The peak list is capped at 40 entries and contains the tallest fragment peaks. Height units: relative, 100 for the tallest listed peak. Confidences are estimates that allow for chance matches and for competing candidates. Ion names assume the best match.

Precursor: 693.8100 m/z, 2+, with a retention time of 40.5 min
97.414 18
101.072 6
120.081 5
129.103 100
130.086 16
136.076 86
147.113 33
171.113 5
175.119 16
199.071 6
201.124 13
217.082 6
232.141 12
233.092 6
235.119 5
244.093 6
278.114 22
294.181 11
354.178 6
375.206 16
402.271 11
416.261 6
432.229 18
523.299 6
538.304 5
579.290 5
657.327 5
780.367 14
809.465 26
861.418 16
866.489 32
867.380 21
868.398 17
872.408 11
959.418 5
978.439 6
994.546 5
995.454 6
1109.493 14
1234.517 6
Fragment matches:
129.103	y1-H2O
136.076	imm(Y)
147.113	y1
278.114	b2
432.229	y4
130.086	y1-NH3
375.206	y3
1109.493	y10
780.367	y7
101.072	imm(Q)
978.439	y9-NH3
995.454	y9
579.290	y5
120.081	imm(F)
Rank 1: YNNQSSNFGPMK
Assignment confidence: 99%
Elemental formula: C59H87N17O20S
Error: +1.5 ppm
Matched intensity: 55%
Backbone bonds with an ion: 7 of 11
Measured neutral mass: 1385.605 Da
Order not shown by the fragments: Y1-N2, Q4-S5, S6-N7, P10-M11

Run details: Origin (species): Homo sapiens. Sample conditions: strain: UT-7; material: cultured cells; fraction: SCX fraction 2; method: Q Exactive, label-free. Frag. method: HCD.